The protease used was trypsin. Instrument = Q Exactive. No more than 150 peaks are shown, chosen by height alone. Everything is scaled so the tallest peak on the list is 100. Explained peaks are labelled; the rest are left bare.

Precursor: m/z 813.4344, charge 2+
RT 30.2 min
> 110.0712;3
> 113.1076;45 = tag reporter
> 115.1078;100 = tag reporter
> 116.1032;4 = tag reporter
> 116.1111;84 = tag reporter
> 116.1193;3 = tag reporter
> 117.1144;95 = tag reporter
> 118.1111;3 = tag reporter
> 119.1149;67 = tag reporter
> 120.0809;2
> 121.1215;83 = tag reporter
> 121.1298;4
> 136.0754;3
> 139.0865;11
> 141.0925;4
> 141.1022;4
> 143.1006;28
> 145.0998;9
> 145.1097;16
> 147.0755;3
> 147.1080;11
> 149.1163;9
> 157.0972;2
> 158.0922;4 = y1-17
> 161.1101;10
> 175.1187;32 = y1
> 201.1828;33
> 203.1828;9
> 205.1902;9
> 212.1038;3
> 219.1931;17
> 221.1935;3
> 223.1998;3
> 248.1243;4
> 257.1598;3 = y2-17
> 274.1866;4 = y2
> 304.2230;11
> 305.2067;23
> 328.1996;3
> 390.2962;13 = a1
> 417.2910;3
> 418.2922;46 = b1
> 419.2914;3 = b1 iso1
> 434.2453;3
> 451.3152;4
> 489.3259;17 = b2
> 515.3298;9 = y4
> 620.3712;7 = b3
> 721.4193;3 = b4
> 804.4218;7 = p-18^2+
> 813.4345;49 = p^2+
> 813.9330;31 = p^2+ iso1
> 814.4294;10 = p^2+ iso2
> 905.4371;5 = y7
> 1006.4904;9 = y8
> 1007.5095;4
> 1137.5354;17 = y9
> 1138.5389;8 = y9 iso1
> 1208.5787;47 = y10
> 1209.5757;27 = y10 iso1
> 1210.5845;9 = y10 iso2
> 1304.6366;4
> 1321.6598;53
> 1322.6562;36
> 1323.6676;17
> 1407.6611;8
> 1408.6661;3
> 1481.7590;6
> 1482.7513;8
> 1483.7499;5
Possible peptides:
#1 [+304.2054]-IAMTTC[+57.0215]EQIVR (prob. 99%)
PTMs: an iTRAQ 8-plex tag on the N-terminus and carbamidomethylation on C6 | Error: -2.5 ppm | Cleavages seen: 7 of 10 | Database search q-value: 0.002 | Precursor neutral mass: 1624.854 Da | Order taken from the database: T5-E7, Q8-I9